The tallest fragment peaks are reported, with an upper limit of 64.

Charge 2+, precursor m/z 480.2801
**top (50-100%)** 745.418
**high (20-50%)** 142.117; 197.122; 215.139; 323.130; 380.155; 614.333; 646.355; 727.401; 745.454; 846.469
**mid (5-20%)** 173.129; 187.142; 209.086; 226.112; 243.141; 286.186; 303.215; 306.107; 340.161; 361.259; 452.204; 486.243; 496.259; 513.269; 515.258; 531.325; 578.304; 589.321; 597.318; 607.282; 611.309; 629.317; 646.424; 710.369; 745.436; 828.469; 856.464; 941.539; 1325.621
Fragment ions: 303.215 (y2 +RK), 531.325 (y4 +DI), 646.355 (y5 +D), 745.418 (y6 +V), 846.469 (y7 +T), 215.139 (b2 +LT), 286.186 (y2-NH3), 727.401 (y6-H2O), 828.469 (y7-H2O), 187.142 (a2)
Peptide: LTVDDIRK
Assignment confidence: secure
Formula: C41H74N12O14; Mass error: +0.9 ppm; Matched intensity: 43%; From protein: Glucose-6-phosphate 1-dehydrogenase X (G6pdx, Q00612); Location: 75-82; Species: Mus musculus; Residues the ladder does not order: D5-I6, R7-K8

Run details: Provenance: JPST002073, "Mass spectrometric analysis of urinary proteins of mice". Sample origin: Mus musculus. Digestion protease: trypsin. Tandem mass spectra were obtained on TripleTOF 5600.